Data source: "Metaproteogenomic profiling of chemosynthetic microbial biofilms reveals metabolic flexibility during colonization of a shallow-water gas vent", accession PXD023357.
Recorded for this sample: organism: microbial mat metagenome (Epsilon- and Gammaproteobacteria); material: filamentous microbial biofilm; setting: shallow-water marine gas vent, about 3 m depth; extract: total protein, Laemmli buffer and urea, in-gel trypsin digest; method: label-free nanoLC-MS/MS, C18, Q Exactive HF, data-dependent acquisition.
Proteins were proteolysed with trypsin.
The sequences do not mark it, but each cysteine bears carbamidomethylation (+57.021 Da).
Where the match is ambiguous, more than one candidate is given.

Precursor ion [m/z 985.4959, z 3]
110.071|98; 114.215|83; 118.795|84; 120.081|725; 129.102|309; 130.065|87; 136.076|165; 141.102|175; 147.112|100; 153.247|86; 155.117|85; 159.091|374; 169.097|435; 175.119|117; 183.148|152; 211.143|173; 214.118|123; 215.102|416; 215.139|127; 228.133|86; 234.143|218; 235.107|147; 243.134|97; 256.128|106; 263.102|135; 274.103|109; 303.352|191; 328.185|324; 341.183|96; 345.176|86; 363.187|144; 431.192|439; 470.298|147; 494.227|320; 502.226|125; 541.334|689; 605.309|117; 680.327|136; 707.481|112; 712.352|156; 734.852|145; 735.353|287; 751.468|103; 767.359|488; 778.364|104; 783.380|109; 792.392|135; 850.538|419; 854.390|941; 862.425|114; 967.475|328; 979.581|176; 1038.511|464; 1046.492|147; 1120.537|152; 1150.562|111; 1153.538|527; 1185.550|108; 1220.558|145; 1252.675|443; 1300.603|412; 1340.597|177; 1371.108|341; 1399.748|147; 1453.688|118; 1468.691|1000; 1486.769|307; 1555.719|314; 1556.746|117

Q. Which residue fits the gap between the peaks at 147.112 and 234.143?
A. The difference is 87.031, which corresponds to serine (S), residue mass 87.032.

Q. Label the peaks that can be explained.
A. imm. F at 120.081, y1-H2O+ at 129.102, internal AP-CO at 141.102, y1+ at 147.112, internal AP at 169.097, internal PL-CO at 183.148, internal PL at 211.143, y2+ at 234.143, internal FS at 235.107, internal SPA at 256.128, internal DF at 263.102, internal SAD at 274.103, y3-H2O+ at 345.176, y3+ at 363.187, internal PAFD at 431.192, b4+ at 470.298, y4+ at 494.227, internal PAFDA at 502.226, b5+ at 541.334, y6+ at 680.327, y14++ at 734.852, b7+ at 751.468, y7+ at 767.359, y15++ at 778.364, b8+ at 850.538, y8+ at 854.390, y9+ at 967.475, b9+ at 979.581, y10+ at 1038.511, y11+ at 1153.538, b12+ at 1252.675, y12+ at 1300.603, b13+ at 1399.748, y14+ at 1468.691, b14+ at 1486.769, y15+ at 1555.719

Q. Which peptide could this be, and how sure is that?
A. KIDLAPLVESADFSPAFDALSSSVMESK
Match probability: 0.99

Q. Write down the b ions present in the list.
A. b4, b5, b7, b8, b9, b12, b13 and b14.

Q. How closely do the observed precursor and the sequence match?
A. The m/z should be 985.4950 in theory, so the error is +1.0 ppm.

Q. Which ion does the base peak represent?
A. Assignment for m/z 1468.691: y14+, i.e. the last 14 residues (PAFDALSSSVMESK), charge 1+.